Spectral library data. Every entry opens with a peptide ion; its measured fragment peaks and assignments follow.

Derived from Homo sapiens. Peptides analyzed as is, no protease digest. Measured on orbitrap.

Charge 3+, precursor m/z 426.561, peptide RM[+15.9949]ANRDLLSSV
    118.087:63 y1
    120.081:22
    129.103:16
    136.076:58
    159.113:20
    187.108:7 y2-H2O
    205.119:38 y2
    249.160:7
    256.130:19
    380.681:74 b6++
    405.224:21
    436.729:8
    437.223:59 b7++
    461.766:35
    479.767:48
    482.771:8
    493.765:37 b8++
    496.276:53
    505.281:40
    523.284:20
    528.276:60 b9-H2O++
    533.794:11
    534.800:100
    537.281:34 b9++
    557.793:11
    566.800:42
    571.791:31 b10-H2O++
    580.796:27 b10++
    633.316:8
    696.356:50 b6-CH4SO
    851.550:14
    894.529:58
    965.567:12
    979.544:11
    981.562:60
    1050.583:42
    1060.562:14
    1078.577:59
    1096.587:55 b10-CH4SO
    1124.569:7
Estimated probability: 0.99

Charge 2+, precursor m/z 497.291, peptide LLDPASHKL
    70.066:9 Imm-P
    72.082:12
    84.081:8 Imm-K-NH3
    86.097:100 Imm-L/I
    110.072:14 Imm-H
    120.081:8
    129.103:15
    136.076:13
    156.077:11
    157.134:5
    199.181:69 a2
    213.084:7
    225.099:3 internal SH
    227.176:23 b2
    229.119:4 internal LD
    235.145:5
    260.198:8 y2
    261.145:3
    266.162:8 internal HK
    324.131:3
    326.693:25 y6++
    342.204:14 b3
    353.194:3 internal SHK
    365.194:4
    384.208:7 y7++
    393.190:11 internal PASH
    397.257:8 y3
    400.220:3
    424.231:3 internal ASHK
    480.221:3
    484.291:8 y4
    490.203:3
    508.215:4
    521.285:24 internal PASHK
    555.328:6 y5
    634.367:4 y6-H2O
    636.306:7
    652.380:60 y6
    767.406:14 y7
    880.495:3 y8
Estimated probability: 0.99

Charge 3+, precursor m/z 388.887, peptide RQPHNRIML
    84.045:7 Imm-Q-NH3
    84.082:8
    86.097:38 Imm-L/I
    104.054:10 Imm-M
    110.072:37 Imm-H
    112.088:4 Imm-R-NH3
    129.103:14
    132.102:10 y1
    136.076:20
    173.522:11
    205.522:5
    207.125:4
    237.633:5
    239.155:11
    251.150:5
    260.143:5 b4++
    272.493:4
    285.168:18 b2
    292.176:30
    301.508:14
    307.513:5
    351.192:29
    374.205:5
    381.216:5
    383.210:5 precursor-NH3+++
    429.248:5
    443.244:7 b7-NH3++
    451.265:4
    451.759:13 b7++
    491.285:53
    526.286:4
    533.289:6
    646.372:28 y5
    772.397:33 b6-NH3
    783.438:5 y6
    789.425:100 b6
    857.485:6
    874.518:9
    1005.557:32 a8
    1033.552:26 b8
Estimated probability: 0.99